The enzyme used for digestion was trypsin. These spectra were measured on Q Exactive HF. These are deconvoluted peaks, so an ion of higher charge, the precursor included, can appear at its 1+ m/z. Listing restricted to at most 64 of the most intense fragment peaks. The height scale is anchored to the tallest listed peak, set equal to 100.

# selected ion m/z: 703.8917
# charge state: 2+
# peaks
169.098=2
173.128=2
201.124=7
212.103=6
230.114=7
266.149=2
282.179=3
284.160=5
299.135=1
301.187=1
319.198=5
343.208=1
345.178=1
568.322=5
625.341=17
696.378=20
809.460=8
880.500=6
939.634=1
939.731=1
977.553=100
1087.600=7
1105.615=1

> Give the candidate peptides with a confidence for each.
LSTQPALAGPGAAPR [firm]

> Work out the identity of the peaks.
y3 at 343.208, y6 at 568.322, y7 at 625.341, y8 at 696.378, y9 at 809.460, y10 at 880.500, y11 at 977.553, y12 at 1105.615, b2 at 201.124, b3-H2O at 284.160, a2 at 173.128, internal-PA at 169.098, internal-GPG at 212.103, internal-TQ at 230.114, internal-PAL at 282.179

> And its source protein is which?
Ubiquitin carboxyl-terminal hydrolase 8 (Usp8, Q80U87), residues 374 to 388.

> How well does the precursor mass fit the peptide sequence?
Error +0.8 ppm vs. calculated m/z 703.8912.

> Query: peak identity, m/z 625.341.
The peak at m/z 625.341 is the ion y7, which here means the last 7 residues (GPGAAPR), charge 1+.